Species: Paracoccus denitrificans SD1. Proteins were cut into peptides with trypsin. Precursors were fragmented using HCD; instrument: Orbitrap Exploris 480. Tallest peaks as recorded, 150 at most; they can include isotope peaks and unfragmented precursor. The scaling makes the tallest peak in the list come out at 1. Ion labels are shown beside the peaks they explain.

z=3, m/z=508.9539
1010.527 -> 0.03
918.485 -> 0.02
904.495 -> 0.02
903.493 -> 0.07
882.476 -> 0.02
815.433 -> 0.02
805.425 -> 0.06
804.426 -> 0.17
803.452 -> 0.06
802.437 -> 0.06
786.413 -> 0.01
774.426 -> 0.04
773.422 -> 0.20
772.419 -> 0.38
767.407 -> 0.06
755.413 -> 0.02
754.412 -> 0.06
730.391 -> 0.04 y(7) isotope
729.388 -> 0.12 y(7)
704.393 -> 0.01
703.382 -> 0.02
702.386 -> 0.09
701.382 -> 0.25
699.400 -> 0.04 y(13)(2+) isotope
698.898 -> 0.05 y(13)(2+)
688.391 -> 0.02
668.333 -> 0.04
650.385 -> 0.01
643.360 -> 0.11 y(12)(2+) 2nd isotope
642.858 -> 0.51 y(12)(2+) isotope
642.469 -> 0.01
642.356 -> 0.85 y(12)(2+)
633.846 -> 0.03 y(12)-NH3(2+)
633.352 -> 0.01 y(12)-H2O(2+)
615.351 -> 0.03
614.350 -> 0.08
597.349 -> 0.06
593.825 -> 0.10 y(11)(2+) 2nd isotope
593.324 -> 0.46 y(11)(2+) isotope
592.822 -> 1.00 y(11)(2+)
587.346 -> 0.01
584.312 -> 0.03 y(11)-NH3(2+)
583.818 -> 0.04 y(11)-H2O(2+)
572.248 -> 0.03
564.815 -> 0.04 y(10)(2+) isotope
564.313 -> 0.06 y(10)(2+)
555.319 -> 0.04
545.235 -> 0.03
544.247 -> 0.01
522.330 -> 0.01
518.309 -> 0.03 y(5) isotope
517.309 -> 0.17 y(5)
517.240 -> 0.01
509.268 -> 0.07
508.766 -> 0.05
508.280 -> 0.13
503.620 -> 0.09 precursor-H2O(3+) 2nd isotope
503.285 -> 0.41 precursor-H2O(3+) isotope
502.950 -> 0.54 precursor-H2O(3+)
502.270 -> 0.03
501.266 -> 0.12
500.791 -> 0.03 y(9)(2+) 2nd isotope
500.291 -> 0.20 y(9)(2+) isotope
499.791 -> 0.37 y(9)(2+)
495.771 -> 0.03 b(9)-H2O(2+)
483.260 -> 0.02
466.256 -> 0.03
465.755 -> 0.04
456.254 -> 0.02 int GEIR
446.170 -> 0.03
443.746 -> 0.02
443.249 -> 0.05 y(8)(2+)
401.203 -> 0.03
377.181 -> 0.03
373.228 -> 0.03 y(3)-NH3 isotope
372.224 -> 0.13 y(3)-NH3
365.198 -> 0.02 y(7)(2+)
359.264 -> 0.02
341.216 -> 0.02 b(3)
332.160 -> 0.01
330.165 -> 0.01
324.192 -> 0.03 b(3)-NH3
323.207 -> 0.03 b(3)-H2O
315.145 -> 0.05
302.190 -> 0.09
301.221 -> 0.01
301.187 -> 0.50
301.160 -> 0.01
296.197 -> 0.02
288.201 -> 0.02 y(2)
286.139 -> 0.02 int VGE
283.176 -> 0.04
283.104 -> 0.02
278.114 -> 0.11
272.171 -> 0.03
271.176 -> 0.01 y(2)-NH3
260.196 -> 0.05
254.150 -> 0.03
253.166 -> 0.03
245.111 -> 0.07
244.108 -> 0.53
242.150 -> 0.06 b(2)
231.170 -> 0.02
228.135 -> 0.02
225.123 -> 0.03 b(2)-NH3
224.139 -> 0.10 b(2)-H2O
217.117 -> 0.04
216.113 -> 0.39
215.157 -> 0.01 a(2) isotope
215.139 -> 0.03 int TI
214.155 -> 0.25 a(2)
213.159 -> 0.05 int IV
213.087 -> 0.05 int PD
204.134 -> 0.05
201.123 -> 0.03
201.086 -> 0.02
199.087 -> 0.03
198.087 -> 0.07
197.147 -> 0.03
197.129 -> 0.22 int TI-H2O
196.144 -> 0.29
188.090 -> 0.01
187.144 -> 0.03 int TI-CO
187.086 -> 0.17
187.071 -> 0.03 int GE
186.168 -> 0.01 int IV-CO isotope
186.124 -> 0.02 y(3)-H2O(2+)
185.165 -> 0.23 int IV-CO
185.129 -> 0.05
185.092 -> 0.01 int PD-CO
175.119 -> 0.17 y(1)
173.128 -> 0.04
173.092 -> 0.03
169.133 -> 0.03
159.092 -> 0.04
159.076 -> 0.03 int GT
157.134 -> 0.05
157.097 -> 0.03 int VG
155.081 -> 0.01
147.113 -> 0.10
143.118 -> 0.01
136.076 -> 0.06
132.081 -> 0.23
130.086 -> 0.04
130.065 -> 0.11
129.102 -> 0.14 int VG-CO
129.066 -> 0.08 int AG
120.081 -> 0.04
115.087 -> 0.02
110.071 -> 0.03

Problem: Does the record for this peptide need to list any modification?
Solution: Negative.

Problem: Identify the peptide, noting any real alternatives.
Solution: QIVGEIRPDAGTIR (confidence 99%)
Further peaks fit a co-eluting peptide: GWASIEAPGK/2 at m/z 508.26, with y(1) 147.113, y(2) 204.134, b(2) 244.108, y(3) 301.187, b(3) 315.145, y(5) 501.266, y(6) 614.350, y(7) 701.382, y(8) 772.419